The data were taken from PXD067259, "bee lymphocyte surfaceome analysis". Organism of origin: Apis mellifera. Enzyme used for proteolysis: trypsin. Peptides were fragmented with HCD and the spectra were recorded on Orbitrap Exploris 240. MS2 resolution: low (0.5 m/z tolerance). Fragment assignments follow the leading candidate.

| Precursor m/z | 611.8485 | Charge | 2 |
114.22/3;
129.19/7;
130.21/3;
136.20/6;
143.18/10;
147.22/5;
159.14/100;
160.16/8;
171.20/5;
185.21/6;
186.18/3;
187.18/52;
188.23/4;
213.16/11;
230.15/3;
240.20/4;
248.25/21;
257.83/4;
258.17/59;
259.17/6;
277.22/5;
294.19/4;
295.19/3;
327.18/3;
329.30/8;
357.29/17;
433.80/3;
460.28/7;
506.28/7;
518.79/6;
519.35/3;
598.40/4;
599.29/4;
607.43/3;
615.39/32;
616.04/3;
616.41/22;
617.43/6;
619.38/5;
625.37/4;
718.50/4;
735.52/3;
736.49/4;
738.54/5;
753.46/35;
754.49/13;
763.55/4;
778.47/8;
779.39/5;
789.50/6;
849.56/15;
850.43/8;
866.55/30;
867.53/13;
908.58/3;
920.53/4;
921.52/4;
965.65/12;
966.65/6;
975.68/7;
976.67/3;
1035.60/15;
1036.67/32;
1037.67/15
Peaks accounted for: y1 = 147.22, y2 = 248.25, y4 = 460.28, y5 = 616.41, y6 = 753.46, y7 = 866.55, y7^2 = 433.80, y8 = 965.65, y9 = 1036.67, b2 = 187.18, b3 = 258.17, b4 = 357.29, b6 = 607.43, b7 = 763.55, b9 = 975.68, y1-18 = 129.19, y5-18 = 598.40, y6-17 = 736.49, y7-17 = 849.56, b3-18 = 240.20, a2 = 159.14, a4 = 329.30, y5+i = 617.43, y6+i = 754.49, y7-17+i = 850.43, y7+i = 867.53, y8+i = 966.65, b9+i = 976.67, y9+i = 1037.67
Match: SVAVIHRPDTK (confidence 0.99)
Modified residues: none
Formula: C53H91N17O16
Precursor mass error: -0.4 ppm
Share of listed intensity explained: 71%
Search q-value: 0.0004
Termini: one end was not made by the enzyme
Residues the ladder does not order: S1-V2, P8-D9